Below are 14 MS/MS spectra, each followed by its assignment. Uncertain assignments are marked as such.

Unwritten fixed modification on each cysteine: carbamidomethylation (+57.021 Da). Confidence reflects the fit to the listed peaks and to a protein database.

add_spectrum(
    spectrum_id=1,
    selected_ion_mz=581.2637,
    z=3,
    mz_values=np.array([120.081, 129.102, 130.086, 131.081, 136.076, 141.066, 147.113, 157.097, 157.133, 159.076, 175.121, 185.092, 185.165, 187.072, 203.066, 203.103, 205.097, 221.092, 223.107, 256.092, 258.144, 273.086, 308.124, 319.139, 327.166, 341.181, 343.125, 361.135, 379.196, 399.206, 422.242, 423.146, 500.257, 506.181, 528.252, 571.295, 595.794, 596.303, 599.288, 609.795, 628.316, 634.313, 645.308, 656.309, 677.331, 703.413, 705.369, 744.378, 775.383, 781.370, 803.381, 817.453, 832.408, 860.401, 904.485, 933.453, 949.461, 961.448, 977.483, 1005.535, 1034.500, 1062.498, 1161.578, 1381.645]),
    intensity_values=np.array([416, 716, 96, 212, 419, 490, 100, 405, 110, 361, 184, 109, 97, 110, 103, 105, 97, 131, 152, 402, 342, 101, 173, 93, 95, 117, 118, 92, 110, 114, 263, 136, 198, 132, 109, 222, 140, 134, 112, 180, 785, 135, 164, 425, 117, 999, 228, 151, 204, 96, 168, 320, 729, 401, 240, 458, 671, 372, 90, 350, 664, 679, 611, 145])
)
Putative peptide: GTDSYGVTT[+27.9949]GFGATSHR - tentative; else GTDSYGVT[+27.9949]TGFGATSHR - tentative
These differ only in where the modification sits.
Observed mass: 1740.769 Da
Labelled peaks, assuming the first:
m/z 120.081: immonium F
m/z 129.102: int(GV-CO)
m/z 131.081: a2
m/z 136.076: immonium Y
m/z 141.066: b2-H2O
m/z 157.097: int(GV)
m/z 159.076: b2
m/z 175.121: y1
m/z 187.072: int(T[+27.9949]G)
m/z 203.066: int(DS)
m/z 205.097: int(GF)
m/z 221.092: int(YG)
m/z 256.092: b3-H2O
m/z 258.144: int(GVT)
m/z 308.124: int(SYG)
m/z 343.125: b4-H2O
m/z 361.135: b4
m/z 399.206: y3
m/z 500.257: y4
m/z 571.295: y5
m/z 609.795: y12 2+
m/z 628.316: y6
m/z 775.383: y7
m/z 832.408: y8
m/z 961.448: y9
m/z 1062.498: y10
m/z 1381.645: y13

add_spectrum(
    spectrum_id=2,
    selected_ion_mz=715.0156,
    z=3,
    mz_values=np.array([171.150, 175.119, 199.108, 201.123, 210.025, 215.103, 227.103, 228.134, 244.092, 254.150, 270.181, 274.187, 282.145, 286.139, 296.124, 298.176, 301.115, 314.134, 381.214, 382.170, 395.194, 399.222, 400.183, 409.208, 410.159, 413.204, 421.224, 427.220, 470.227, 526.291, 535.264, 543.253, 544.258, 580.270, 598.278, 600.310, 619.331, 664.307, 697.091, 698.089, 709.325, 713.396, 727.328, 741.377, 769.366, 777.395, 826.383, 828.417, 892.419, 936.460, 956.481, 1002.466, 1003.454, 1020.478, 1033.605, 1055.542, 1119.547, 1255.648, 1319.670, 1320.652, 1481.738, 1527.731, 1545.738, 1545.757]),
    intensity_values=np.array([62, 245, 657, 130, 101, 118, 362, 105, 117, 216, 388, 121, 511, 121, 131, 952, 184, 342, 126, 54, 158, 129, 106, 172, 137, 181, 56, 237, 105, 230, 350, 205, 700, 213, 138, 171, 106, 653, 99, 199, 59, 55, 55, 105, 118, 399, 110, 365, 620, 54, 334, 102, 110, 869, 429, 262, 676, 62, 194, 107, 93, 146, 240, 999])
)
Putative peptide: [+27.9949]-VAVDGQPESIVQDIENM[+15.9949]VR - fairly confident
Monoisotopic mass: 2142.0263 Da | Precursor error: -0.6 ppm | Bonds covered: 15 of 18 | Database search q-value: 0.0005 | Observed mass: 2142.025 Da | Order not shown by the fragments: V1-A2, P7-E8, S9-I10
Labelled peaks:
m/z 175.119: y1
m/z 199.108: b2
m/z 201.123: int(SI)
m/z 215.103: int(VD)
m/z 227.103: int(PE)
m/z 228.134: int(VQ)
m/z 244.092: int(QD)
m/z 270.181: a3
m/z 274.187: y2
m/z 286.139: int(AVD)
m/z 296.124: int(PES-H2O)
m/z 298.176: b3
m/z 301.115: int(DGQ)
m/z 314.134: int(PES)
m/z 395.194: b4-H2O
m/z 400.183: int(VDGQ)
m/z 413.204: b4
m/z 421.224: y3
m/z 427.220: int(PESI)
m/z 470.227: b5
m/z 526.291: int(PESIV)
m/z 535.264: y4
m/z 580.270: b6-H2O
m/z 598.278: b6
m/z 600.310: y5-CH4SO
m/z 664.307: y5
m/z 713.396: y6-CH4SO
m/z 777.395: y6
m/z 828.417: y14-H2O 2+
m/z 892.419: y7
m/z 956.481: y8-CH4SO
m/z 1002.466: y8-H2O
m/z 1003.454: y8-NH3
m/z 1020.478: y8
m/z 1055.542: y9-CH4SO
m/z 1119.547: y9
m/z 1319.670: y11
m/z 1527.731: y13-H2O
m/z 1545.757: y13

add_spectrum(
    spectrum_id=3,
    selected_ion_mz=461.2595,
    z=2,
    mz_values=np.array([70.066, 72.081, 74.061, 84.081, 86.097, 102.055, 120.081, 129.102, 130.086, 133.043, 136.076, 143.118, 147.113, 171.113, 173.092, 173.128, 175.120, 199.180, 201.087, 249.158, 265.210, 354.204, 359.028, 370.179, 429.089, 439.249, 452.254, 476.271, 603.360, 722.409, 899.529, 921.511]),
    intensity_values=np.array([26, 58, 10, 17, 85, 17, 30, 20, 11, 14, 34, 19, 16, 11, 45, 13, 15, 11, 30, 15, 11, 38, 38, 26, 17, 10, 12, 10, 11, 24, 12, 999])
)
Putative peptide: KDTVEVTK isolated at M+2 - tentative
Observed mass: 920.504 Da (M+2 peak)
Labelled peaks:
m/z 72.081: immonium V
m/z 74.061: immonium T
m/z 84.081: immonium K-NH3
m/z 102.055: immonium E
m/z 129.102: y1-H2O
m/z 130.086: y1-NH3
m/z 147.113: y1
m/z 476.271: y4

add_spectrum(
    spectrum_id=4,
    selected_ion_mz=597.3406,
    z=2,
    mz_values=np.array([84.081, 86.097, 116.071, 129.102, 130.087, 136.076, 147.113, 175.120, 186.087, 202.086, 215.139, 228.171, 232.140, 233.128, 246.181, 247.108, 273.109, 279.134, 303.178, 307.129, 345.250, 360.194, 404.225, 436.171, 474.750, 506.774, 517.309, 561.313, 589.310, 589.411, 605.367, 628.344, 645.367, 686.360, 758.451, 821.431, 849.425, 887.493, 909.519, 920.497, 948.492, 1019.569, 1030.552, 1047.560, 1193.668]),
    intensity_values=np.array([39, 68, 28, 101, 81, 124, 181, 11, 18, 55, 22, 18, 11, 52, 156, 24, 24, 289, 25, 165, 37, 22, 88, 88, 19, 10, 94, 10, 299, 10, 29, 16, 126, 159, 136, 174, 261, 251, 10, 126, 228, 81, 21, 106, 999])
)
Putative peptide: [+27.9949]-RLYQPYVVK - tentative
Observed mass: 1192.667 Da
Labelled peaks:
m/z 84.081: immonium K-NH3
m/z 86.097: immonium L/I
m/z 129.102: y1-H2O
m/z 130.087: y1-NH3
m/z 136.076: immonium Y
m/z 147.113: y1
m/z 228.171: y2-H2O
m/z 246.181: y2
m/z 345.250: y3
m/z 360.194: int(PYV)
m/z 474.750: b7 2+
m/z 561.313: a4
m/z 589.310: b4
m/z 605.367: y5
m/z 686.360: b5
m/z 821.431: a6
m/z 849.425: b6
m/z 920.497: a7
m/z 948.492: b7
m/z 1019.569: a8
m/z 1047.560: b8
m/z 1193.668: parent

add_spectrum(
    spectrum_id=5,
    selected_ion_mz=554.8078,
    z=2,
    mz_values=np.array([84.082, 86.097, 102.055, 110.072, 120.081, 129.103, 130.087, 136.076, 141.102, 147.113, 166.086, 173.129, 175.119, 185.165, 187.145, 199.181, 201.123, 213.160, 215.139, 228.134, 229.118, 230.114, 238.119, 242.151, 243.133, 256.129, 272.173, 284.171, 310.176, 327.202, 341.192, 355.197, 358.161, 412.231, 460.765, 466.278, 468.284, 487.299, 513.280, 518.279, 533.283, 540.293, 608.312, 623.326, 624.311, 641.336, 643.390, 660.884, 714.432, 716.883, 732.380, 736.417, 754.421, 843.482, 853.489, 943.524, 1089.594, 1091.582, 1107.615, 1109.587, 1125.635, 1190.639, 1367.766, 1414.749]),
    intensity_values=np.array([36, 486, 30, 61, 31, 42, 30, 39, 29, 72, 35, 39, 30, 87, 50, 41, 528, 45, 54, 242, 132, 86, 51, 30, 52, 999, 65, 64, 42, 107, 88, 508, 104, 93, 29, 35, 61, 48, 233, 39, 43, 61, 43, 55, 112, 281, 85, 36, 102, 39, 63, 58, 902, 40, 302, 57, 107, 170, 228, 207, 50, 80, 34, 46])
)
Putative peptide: [+27.9949]-NLVLQTAGHK - fairly confident
Monoisotopic mass: 1107.6037 Da | Precursor error: -2.4 ppm | Bonds covered: 8 of 9 | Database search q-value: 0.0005 | Observed mass: 1107.601 Da | Order not shown by the fragments: N1-L2
Labelled peaks:
m/z 84.082: immonium K-NH3
m/z 86.097: immonium L/I
m/z 110.072: immonium H
m/z 129.103: y1-H2O
m/z 130.087: y1-NH3
m/z 147.113: y1
m/z 185.165: int(LV-CO)
m/z 213.160: int(LV)
m/z 228.134: a2
m/z 230.114: int(QT)
m/z 238.119: b2-H2O
m/z 242.151: int(LQ)
m/z 256.129: b2
m/z 284.171: y2
m/z 327.202: a3
m/z 341.192: y3
m/z 355.197: b3
m/z 412.231: y4
m/z 468.284: b4
m/z 513.280: y5
m/z 623.326: y6-H2O
m/z 624.311: y6-NH3
m/z 641.336: y6
m/z 754.421: y7
m/z 853.489: y8

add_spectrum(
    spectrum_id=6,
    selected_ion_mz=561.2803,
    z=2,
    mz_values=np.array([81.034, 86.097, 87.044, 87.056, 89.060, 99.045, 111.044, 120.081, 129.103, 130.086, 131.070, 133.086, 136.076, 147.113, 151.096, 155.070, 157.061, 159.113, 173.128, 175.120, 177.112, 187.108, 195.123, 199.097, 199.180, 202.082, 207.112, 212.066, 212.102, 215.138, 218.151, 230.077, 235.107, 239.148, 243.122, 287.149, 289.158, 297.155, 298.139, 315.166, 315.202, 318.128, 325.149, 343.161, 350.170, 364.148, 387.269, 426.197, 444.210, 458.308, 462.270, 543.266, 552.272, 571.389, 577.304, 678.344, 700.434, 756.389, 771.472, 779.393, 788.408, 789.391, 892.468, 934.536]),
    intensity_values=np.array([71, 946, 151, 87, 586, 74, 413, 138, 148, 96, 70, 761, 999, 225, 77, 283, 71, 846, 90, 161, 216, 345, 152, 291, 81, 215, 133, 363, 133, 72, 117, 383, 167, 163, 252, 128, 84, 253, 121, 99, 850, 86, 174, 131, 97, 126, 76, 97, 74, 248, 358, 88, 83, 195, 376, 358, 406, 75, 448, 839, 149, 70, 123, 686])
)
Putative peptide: [+27.9949]-NSLTTDFPAK - leaning; else NS[+27.9949]LTTDFPAK - doubtful
These differ only in where the modification sits.
Observed mass: 1120.546 Da
Labelled peaks, assuming the first:
m/z 86.097: immonium L/I
m/z 87.056: immonium N
m/z 120.081: immonium F
m/z 129.103: y1-H2O
m/z 130.086: y1-NH3
m/z 147.113: y1
m/z 202.082: a2
m/z 212.066: b2-H2O
m/z 218.151: y2
m/z 230.077: b2
m/z 315.166: a3
m/z 315.202: y3
m/z 318.128: int(TTD)
m/z 325.149: b3-H2O
m/z 343.161: b3
m/z 364.148: int(TDF)
m/z 426.197: b4-H2O
m/z 444.210: b4
m/z 462.270: y4
m/z 552.272: parent-H2O 2+
m/z 577.304: y5
m/z 678.344: y6
m/z 779.393: y7
m/z 892.468: y8

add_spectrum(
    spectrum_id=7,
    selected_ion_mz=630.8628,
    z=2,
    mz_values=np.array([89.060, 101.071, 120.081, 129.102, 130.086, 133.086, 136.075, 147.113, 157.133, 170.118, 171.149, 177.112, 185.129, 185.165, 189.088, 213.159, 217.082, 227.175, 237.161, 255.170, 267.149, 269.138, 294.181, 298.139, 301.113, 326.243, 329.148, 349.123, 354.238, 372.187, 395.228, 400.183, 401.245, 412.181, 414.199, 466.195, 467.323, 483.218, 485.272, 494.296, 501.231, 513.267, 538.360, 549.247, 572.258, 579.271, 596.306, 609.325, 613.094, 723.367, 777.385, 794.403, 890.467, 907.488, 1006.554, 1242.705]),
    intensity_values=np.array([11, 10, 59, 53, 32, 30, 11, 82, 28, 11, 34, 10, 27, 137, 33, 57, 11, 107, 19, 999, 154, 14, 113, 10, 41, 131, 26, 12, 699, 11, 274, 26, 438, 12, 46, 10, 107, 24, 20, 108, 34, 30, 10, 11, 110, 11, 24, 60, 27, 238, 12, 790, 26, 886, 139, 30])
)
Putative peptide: [+27.9949]-LLVIANDVTFK - fairly confident
Monoisotopic mass: 1259.7125 Da | Precursor error: -1.2 ppm | Bonds covered: 9 of 10 | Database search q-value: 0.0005 | Observed mass: 1259.711 Da | Order not shown by the fragments: L1-L2
Labelled peaks:
m/z 120.081: immonium F
m/z 129.102: y1-H2O
m/z 130.086: y1-NH3
m/z 147.113: y1
m/z 157.133: int(IA-CO)
m/z 185.129: int(IA)
m/z 185.165: int(LV-CO)
m/z 213.159: int(LV)
m/z 227.175: a2
m/z 237.161: b2-H2O
m/z 255.170: b2
m/z 294.181: y2
m/z 301.113: int(AND)
m/z 326.243: a3
m/z 329.148: int(NDV)
m/z 354.238: b3
m/z 395.228: y3
m/z 400.183: int(ANDV)
m/z 414.199: int(IAND)
m/z 467.323: b4
m/z 494.296: y4
m/z 538.360: b5
m/z 609.325: y5
m/z 723.367: y6
m/z 777.385: y7-NH3
m/z 794.403: y7
m/z 890.467: y8-NH3
m/z 907.488: y8
m/z 1006.554: y9

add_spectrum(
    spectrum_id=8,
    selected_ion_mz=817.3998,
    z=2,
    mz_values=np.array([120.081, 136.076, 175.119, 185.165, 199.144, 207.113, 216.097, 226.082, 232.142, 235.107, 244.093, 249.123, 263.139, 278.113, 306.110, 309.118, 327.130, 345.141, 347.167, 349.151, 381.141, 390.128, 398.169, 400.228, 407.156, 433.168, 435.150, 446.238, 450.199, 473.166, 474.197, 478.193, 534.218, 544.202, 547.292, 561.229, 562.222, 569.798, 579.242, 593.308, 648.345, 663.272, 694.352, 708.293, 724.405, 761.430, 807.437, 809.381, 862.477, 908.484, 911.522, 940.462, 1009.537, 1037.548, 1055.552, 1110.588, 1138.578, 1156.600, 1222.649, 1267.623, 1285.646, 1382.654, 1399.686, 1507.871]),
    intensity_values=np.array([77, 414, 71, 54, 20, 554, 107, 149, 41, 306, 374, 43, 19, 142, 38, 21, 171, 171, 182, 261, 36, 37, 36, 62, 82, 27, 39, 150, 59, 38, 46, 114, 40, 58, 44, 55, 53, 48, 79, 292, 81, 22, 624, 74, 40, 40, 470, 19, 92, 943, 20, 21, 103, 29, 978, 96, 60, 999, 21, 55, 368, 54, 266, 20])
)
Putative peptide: AYNETFTLTFVS[+27.9949]GR - fairly confident
Monoisotopic mass: 1632.7784 Da | Precursor error: +4.1 ppm | Bonds covered: 12 of 13 | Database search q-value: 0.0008 | Observed mass: 1632.785 Da | Order not shown by the fragments: A1-Y2
Labelled peaks:
m/z 120.081: immonium F
m/z 136.076: immonium Y
m/z 175.119: y1
m/z 207.113: a2
m/z 216.097: int(NE-CO)
m/z 226.082: int(NE-H2O)
m/z 232.142: y2
m/z 235.107: b2
m/z 244.093: int(NE)
m/z 249.123: int(TF)
m/z 278.113: int(YN)
m/z 327.130: int(NET-H2O)
m/z 345.141: int(NET)
m/z 347.167: y3
m/z 349.151: b3
m/z 407.156: int(YNE)
m/z 446.238: y4
m/z 450.199: a4
m/z 478.193: b4
m/z 561.229: b5-H2O
m/z 569.798: y10-H2O 2+
m/z 579.242: b5
m/z 593.308: y5
m/z 694.352: y6
m/z 708.293: b6-H2O
m/z 807.437: y7
m/z 908.484: y8
m/z 1037.548: y9-H2O
m/z 1055.552: y9
m/z 1156.600: y10
m/z 1267.623: y11-H2O
m/z 1285.646: y11
m/z 1382.654: y12-NH3
m/z 1399.686: y12

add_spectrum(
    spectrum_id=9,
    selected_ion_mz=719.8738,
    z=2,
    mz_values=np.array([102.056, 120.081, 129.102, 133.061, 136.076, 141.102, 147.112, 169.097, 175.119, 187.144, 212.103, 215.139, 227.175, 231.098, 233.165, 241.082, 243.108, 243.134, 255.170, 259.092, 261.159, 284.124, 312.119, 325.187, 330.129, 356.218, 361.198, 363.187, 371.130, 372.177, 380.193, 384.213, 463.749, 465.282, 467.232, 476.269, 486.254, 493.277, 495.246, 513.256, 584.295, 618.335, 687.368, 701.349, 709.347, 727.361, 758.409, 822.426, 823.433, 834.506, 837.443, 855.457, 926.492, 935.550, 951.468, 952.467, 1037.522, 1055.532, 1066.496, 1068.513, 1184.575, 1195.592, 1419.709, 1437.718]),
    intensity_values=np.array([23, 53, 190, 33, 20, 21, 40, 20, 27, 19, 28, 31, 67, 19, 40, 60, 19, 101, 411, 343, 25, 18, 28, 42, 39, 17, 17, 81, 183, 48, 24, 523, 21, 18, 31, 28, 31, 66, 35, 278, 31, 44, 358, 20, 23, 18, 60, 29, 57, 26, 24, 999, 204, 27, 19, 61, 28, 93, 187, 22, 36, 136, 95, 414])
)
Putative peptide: [+27.9949]-IIEEAPAPNISEK - fairly confident
Monoisotopic mass: 1437.7351 Da | Precursor error: -1.4 ppm | Bonds covered: 9 of 12 | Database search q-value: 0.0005 | Observed mass: 1437.733 Da | Order not shown by the fragments: I1-I2, P8-N9, S11-E12
Labelled peaks:
m/z 102.056: immonium E
m/z 129.102: y1-H2O
m/z 141.102: int(AP-CO)
m/z 147.112: y1
m/z 169.097: int(AP)
m/z 212.103: int(PN)
m/z 215.139: int(IE-CO)
m/z 227.175: a2
m/z 231.098: int(EE-CO)
m/z 241.082: int(EE-H2O)
m/z 243.134: int(IE)
m/z 255.170: b2
m/z 259.092: int(EE)
m/z 312.119: int(EEA-H2O)
m/z 325.187: int(PNI)
m/z 330.129: int(EEA)
m/z 356.218: a3
m/z 363.187: y3
m/z 372.177: int(IEE)
m/z 380.193: int(PAPN)
m/z 384.213: b3
m/z 463.749: y9 2+
m/z 476.269: y4
m/z 493.277: int(PAPNI)
m/z 495.246: b4-H2O
m/z 513.256: b4
m/z 584.295: b5
m/z 687.368: y6
m/z 758.409: y7
m/z 837.443: y8-H2O
m/z 855.457: y8
m/z 926.492: y9
m/z 1037.522: y10-H2O
m/z 1055.532: y10
m/z 1184.575: y11

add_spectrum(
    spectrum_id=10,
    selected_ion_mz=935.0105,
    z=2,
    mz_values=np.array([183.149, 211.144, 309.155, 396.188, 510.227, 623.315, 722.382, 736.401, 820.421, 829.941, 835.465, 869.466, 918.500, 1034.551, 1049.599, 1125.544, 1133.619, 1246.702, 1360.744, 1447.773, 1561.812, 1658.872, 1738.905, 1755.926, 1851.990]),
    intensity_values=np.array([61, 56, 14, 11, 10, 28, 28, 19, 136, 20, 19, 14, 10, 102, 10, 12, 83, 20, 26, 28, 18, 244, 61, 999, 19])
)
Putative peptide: IPPNSNLVTIPEE[+14.0157]IYR - tentative; else IPPNSNLVTIPE[+14.0157]EIYR - tentative
These differ only in where the modification sits.
Observed mass: 1868.006 Da
Labelled peaks, assuming the first:
m/z 183.149: a2
m/z 211.144: b2
m/z 309.155: int(PPN)
m/z 396.188: int(PPNS)
m/z 510.227: int(PPNSN)
m/z 623.315: b6
m/z 736.401: b7
m/z 820.421: y6
m/z 829.941: y14 2+
m/z 835.465: b8
m/z 869.466: y15-H2O 2+
m/z 918.500: b9-H2O
m/z 1034.551: y8
m/z 1049.599: b10
m/z 1133.619: y9
m/z 1246.702: y10
m/z 1360.744: y11
m/z 1447.773: y12
m/z 1561.812: y13
m/z 1658.872: y14
m/z 1738.905: y15-NH3
m/z 1755.926: y15

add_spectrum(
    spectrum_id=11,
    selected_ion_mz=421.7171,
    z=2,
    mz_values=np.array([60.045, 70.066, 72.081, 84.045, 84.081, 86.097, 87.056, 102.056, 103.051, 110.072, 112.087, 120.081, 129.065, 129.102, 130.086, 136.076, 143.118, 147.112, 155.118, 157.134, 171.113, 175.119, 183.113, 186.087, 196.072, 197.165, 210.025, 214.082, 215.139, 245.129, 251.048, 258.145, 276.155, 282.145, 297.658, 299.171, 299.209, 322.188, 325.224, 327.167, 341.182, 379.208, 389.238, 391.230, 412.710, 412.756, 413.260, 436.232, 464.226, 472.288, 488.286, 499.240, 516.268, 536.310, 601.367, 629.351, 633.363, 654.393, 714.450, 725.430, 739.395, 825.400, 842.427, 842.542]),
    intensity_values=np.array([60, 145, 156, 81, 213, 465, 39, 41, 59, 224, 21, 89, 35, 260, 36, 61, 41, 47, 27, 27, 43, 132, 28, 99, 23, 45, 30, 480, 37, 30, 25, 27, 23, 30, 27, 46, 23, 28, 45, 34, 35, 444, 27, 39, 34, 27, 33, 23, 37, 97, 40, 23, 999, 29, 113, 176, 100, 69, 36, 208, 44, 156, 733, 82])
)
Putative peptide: [+27.9949]-GQIHGFR - fairly confident
Monoisotopic mass: 841.4195 Da | Precursor error: +0.2 ppm | Bonds covered: 5 of 6 | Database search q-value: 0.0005 | Observed mass: 841.420 Da | Order not shown by the fragments: G1-Q2
Labelled peaks:
m/z 84.045: immonium Q-NH3
m/z 86.097: immonium L/I
m/z 110.072: immonium H
m/z 112.087: immonium R-NH3
m/z 120.081: immonium F
m/z 175.119: y1
m/z 186.087: a2
m/z 196.072: b2-H2O
m/z 214.082: b2
m/z 299.171: a3
m/z 322.188: y2
m/z 327.167: b3
m/z 379.208: y3
m/z 412.710: parent-H2O 2+
m/z 436.232: a4
m/z 464.226: b4
m/z 499.240: y4-NH3
m/z 516.268: y4
m/z 629.351: y5
m/z 842.427: parent

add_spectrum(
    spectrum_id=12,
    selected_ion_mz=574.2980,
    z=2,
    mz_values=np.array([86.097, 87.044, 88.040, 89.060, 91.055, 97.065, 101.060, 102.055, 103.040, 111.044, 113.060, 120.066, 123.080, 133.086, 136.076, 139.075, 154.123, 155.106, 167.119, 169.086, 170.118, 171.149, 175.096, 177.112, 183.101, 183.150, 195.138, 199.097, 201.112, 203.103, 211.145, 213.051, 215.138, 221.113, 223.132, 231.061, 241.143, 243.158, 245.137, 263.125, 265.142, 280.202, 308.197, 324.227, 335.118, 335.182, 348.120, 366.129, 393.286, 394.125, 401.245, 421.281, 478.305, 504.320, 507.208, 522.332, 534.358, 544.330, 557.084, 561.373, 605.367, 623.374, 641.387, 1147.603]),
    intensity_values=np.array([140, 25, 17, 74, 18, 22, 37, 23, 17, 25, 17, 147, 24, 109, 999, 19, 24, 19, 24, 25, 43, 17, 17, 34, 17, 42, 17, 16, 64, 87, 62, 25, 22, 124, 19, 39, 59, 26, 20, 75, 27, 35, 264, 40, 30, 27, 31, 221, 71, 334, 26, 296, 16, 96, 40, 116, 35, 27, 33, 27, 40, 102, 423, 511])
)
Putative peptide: [+27.9949]-SDYLPPILTT - leaning; else S[+27.9949]DYLPPILTT - doubtful
These differ only in where the modification sits.
Observed mass: 1146.581 Da
Labelled peaks, assuming the first:
m/z 86.097: immonium L/I
m/z 88.040: a1
m/z 102.055: y1-H2O
m/z 120.066: y1
m/z 136.076: immonium Y
m/z 183.150: int(LP-CO)
m/z 203.103: y2-H2O
m/z 211.145: int(LP)
m/z 213.051: b2-H2O
m/z 215.138: int(LT)
m/z 221.113: y2
m/z 231.061: b2
m/z 308.197: int(LPP)
m/z 324.227: int(PIL)
m/z 366.129: a3
m/z 394.125: b3
m/z 421.281: int(LPPI)
m/z 507.208: b4
m/z 522.332: int(PPILT)
m/z 544.330: y5
m/z 623.374: y6-H2O
m/z 641.387: y6

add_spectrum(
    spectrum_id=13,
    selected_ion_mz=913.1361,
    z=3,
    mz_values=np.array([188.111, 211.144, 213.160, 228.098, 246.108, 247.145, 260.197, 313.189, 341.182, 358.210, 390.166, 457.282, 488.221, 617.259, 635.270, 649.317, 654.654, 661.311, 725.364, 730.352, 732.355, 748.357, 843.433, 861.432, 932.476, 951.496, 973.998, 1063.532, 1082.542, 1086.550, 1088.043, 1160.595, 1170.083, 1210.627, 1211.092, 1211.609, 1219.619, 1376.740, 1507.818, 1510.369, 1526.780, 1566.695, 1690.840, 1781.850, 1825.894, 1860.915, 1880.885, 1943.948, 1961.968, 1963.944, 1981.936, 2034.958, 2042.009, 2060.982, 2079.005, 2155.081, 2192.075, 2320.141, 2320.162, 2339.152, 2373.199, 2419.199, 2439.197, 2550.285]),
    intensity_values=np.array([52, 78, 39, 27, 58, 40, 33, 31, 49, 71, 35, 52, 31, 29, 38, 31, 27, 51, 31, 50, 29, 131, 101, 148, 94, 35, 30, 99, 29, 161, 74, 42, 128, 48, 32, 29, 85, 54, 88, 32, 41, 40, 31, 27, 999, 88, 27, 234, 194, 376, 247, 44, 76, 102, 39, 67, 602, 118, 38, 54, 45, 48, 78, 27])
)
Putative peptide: SGTIM[+15.9949]ELLAEDGKPVSVDTPLFVIAP and a sodium ion in place of a proton (+21.982 Da), position not fixed by the fragments - tentative
Observed mass: 2736.386 Da
Labelled peaks:
m/z 211.144: int(PL)
m/z 213.160: int(VI)
m/z 228.098: b3-H2O
m/z 246.108: b3
m/z 247.145: int(FV)
m/z 341.182: b4-H2O
m/z 358.210: int(PLF)
m/z 390.166: int(IM[+15.9949]E)
m/z 457.282: int(PLFV)
m/z 488.221: b5-H2O
m/z 617.259: b6-H2O
m/z 635.270: b6
m/z 730.352: b7-H2O
m/z 748.357: b7
m/z 843.433: b8-H2O
m/z 861.432: b8
m/z 932.476: b9
m/z 1088.043: b21-NH3 2+
m/z 1170.083: b22 2+
m/z 1210.627: b23-H2O 2+
m/z 1211.092: b23-NH3 2+
m/z 1219.619: b23 2+
m/z 1376.740: y13
m/z 1880.885: b18
m/z 1963.944: b19-H2O
m/z 1981.936: b19
m/z 2060.982: b20-H2O
m/z 2079.005: b20
m/z 2192.075: b21
m/z 2339.152: b22

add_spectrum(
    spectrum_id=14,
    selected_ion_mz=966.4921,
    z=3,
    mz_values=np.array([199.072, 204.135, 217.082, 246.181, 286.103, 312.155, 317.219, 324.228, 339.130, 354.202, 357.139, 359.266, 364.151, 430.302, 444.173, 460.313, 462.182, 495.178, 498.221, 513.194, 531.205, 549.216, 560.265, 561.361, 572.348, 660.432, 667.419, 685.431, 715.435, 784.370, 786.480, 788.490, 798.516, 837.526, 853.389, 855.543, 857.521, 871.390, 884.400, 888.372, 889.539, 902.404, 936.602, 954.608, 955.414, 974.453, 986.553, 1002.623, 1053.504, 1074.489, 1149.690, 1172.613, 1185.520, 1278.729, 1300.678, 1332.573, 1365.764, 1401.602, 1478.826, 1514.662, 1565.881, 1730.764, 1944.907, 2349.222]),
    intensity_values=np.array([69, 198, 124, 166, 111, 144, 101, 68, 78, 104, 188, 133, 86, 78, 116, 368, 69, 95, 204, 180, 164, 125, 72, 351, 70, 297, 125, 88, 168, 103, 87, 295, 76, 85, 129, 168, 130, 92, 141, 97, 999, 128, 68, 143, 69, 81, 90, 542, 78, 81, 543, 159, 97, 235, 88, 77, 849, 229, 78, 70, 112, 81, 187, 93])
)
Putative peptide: ESSASSPE[+14.0157]LATEESISEFLTQVTTLVK - fairly confident
Monoisotopic mass: 2896.4441 Da | Precursor error: +3.6 ppm | Bonds covered: 17 of 26 | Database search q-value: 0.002 | Observed mass: 2896.454 Da | Order not shown by the fragments: E1-S2, S3-S5, P7-L9, A10-T11, S14-I15, V26-K27
Labelled peaks:
m/z 199.072: b2-H2O
m/z 217.082: b2
m/z 246.181: y2
m/z 286.103: b3-H2O
m/z 354.202: int(PE[+14.0157]L)
m/z 357.139: b4-H2O
m/z 359.266: y3
m/z 364.151: int(SEF)
m/z 444.173: b5-H2O
m/z 460.313: y4
m/z 462.182: b5
m/z 531.205: b6-H2O
m/z 549.216: b6
m/z 561.361: y5
m/z 660.432: y6
m/z 788.490: y7
m/z 884.400: b9-H2O
m/z 889.539: y8
m/z 902.404: b9
m/z 1002.623: y9
m/z 1074.489: b11
m/z 1149.690: y10
m/z 1185.520: b12-H2O
m/z 1278.729: y11
m/z 1332.573: b13
m/z 1365.764: y12
m/z 1401.602: b14-H2O
m/z 1565.881: y14
m/z 1730.764: b17-H2O
m/z 2349.222: y21

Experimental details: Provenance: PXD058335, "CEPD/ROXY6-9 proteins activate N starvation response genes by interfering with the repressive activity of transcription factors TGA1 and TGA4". Organism(s): Arabidopsis thaliana. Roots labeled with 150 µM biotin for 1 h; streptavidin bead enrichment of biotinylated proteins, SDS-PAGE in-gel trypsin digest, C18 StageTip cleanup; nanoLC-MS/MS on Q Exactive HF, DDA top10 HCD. Proteins were cut into peptides with trypsin. The instrument was Q Exactive HF. Fragment peaks have been charge-reduced to 1+ wherever their charge could be determined.